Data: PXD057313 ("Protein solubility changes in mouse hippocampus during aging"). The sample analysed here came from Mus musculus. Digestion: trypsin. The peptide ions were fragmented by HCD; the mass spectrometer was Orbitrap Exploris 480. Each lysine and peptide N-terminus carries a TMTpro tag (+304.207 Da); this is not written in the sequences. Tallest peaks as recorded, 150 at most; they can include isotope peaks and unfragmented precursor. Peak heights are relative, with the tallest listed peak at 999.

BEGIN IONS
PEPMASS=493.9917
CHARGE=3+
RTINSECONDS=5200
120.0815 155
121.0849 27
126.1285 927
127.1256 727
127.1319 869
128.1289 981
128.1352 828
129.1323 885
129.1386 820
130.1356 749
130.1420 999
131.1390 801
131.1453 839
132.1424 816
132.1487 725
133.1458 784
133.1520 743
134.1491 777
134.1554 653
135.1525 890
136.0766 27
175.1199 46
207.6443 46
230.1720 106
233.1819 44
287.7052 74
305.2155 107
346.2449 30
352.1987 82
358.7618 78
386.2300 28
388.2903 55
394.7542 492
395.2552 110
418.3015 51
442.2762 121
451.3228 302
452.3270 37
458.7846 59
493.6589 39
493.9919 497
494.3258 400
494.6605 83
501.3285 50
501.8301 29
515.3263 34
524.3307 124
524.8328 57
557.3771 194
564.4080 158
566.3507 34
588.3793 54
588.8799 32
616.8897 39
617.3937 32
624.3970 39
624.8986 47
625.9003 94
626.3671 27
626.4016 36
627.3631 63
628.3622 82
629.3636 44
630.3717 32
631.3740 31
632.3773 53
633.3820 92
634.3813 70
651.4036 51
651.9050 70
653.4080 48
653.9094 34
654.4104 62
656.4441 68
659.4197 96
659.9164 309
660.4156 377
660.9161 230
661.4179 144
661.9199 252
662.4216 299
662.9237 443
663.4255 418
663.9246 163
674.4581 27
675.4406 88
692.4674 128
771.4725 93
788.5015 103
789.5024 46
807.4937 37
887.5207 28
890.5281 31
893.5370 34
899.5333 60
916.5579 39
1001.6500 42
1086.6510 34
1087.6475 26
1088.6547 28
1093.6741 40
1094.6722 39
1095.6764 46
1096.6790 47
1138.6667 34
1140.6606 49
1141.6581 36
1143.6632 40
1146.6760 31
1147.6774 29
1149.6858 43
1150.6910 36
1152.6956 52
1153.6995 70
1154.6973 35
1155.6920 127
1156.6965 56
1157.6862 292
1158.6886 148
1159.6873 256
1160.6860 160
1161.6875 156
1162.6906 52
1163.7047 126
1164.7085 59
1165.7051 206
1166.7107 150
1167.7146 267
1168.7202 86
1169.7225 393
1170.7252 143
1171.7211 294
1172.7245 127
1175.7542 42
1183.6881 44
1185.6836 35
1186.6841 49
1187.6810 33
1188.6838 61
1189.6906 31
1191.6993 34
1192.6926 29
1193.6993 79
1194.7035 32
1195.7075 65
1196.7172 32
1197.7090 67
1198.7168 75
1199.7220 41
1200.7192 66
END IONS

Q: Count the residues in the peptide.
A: The peptide is 7 residues long.

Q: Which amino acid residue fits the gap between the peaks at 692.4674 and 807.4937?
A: Gap of 115.0263 observed, consistent with residue mass 115.0269 for aspartate (D).

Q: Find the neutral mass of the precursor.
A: 1478.953 Da, calculated as (m/z − 1.00728) × 3.

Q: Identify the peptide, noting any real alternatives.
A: LRVDQLK
Estimated probability: 99%

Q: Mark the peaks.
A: 126.1285 reporter ion | 127.1256 reporter ion | 127.1319 reporter ion | 128.1289 reporter ion | 128.1352 reporter ion | 129.1323 reporter ion | 129.1386 reporter ion | 130.1356 reporter ion | 130.1420 reporter ion | 131.1390 reporter ion | 131.1453 reporter ion | 132.1424 reporter ion | 132.1487 reporter ion | 133.1458 reporter ion | 133.1520 reporter ion | 134.1491 reporter ion | 134.1554 reporter ion | 135.1525 reporter ion | 287.7052 b2^2 | 305.2155 tag ion | 394.7542 b4^2 | 395.2552 b4^2 M+1 | 418.3015 b1 | 451.3228 y1 | 452.3270 y1 M+1 | 458.7846 b5^2 | 493.9919 parent^3 | 494.3258 parent^3 M+1 | 494.6605 parent^3 M+2 | 515.3263 b6^2 | 557.3771 b2-NH3 | 564.4080 y2 | 656.4441 b3-NH3 | 674.4581 y3-H2O | 675.4406 y3-NH3 | 692.4674 y3 | 771.4725 b4-NH3 | 788.5015 b4 | 789.5024 b4 M+1 | 807.4937 y4 | 899.5333 b5-NH3 | 916.5579 b5

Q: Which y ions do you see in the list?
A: y1, y2, y3 and y4.

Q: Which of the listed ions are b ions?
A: b1, b2, b4, b5 and b6.

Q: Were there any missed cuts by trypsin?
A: The enzyme failed to cut after R2, giving a count of 1.

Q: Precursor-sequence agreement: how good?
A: The calculated m/z equals 493.9883; accordingly, the error equals +6.9 ppm.